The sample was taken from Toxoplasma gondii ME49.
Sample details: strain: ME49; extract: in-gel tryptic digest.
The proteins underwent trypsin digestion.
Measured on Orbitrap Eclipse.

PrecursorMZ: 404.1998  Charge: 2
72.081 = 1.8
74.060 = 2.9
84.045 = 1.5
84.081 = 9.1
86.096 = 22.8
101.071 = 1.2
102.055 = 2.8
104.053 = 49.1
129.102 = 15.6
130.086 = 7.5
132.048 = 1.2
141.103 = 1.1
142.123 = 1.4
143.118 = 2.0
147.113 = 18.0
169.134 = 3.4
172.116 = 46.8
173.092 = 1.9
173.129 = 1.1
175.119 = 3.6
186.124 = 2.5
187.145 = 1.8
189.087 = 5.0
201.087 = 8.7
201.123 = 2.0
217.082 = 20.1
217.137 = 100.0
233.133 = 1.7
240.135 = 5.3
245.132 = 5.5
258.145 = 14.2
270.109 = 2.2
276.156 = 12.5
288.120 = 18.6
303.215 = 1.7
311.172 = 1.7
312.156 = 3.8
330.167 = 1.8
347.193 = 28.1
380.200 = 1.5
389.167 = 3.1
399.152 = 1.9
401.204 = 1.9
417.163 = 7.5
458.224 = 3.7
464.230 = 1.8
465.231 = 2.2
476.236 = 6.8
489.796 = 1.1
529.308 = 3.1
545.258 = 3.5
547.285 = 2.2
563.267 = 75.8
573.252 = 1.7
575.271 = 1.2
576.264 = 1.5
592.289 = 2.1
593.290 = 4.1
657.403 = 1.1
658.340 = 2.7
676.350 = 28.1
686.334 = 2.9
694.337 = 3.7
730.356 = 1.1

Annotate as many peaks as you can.
y1 +K = 147.113, y2 +E = 276.156, y3 +A = 347.193, y4 +E = 476.236, y5 +S = 563.267, y6 +I = 676.350, b2 +MI = 245.132, y1-H2O = 129.102, y1-NH3 = 130.086, y2-H2O = 258.145, y3-NH3 = 330.167, y4-H2O = 458.224, y5-H2O = 545.258, y6-H2O = 658.340, a2 = 217.137, int. EA-CO = 173.092, int. IS-CO = 173.129, int. SE-CO = 189.087, int. EA = 201.087, int. IS = 201.123, int. SE = 217.082, int. SEA-H2O = 270.109, int. SEA = 288.120, int. ISEA = 401.204, int. SEAE = 417.163, imm E-H2O = 84.045, imm K-NH3 = 84.081, imm L/I = 86.096, imm E = 102.055, imm M = 104.053

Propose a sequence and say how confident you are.
MISEAEK (prob. 99%)

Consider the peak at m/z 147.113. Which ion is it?
It is y1 at m/z 147.113: the last residue (K), charge 1+.

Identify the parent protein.
Chaperonin protein BiP (TGME49_311720, A0A125YJG5), residues 548 to 554.

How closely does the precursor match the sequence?
The error is +0.8 ppm, given a calculated m/z of 404.1995.